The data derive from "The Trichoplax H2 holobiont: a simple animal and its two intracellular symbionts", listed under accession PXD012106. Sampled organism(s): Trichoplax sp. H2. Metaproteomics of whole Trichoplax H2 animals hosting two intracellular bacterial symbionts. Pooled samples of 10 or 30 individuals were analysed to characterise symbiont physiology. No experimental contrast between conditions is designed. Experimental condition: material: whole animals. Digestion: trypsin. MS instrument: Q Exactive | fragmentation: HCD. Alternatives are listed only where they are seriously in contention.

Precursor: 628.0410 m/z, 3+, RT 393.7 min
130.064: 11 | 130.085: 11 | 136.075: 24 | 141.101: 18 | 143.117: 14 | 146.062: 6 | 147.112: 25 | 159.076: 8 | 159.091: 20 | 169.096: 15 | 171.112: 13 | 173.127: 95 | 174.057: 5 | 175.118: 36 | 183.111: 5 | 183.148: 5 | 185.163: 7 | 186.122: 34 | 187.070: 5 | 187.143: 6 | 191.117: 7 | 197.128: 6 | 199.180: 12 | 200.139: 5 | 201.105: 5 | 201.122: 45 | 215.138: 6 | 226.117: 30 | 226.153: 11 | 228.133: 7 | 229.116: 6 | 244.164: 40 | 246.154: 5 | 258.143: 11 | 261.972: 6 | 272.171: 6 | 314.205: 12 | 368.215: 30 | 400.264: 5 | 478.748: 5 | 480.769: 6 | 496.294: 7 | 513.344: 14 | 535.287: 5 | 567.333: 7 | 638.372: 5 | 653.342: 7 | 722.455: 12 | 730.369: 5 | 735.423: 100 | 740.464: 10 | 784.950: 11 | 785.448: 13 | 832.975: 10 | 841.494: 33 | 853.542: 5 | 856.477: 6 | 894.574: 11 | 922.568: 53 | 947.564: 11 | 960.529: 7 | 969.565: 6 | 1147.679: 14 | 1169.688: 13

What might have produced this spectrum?
  SILIRPLEPQPAAHLAR (prob. 0.99)

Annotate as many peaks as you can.
141.101 internal PA-CO; 169.096 internal PA; 173.127 a(2); 175.118 y(1); 183.111 b(2)-H2O; 201.122 b(2); 226.117 internal PQ; 246.154 y(2); 314.205 b(3); 368.215 y(7)++; 480.769 y(9)++; 496.294 y(4); 567.333 y(5); 638.372 y(6); 735.423 y(7); 784.950 y(14)++; 785.448 y(14)++ isotope; 832.975 y(15)-NH3++; 841.494 y(15)++; 894.574 a(8); 922.568 b(8); 960.529 y(9); 1147.679 b(10)

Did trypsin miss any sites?
None were missed.

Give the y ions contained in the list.
y1, y2, y4, y5, y6, y7, y9, y14 and y15.

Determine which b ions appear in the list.
b2, b3, b8 and b10.

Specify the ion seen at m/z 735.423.
At m/z 735.423 the ion is y(7), which denotes the last 7 residues (PAAHLAR), charge 1+.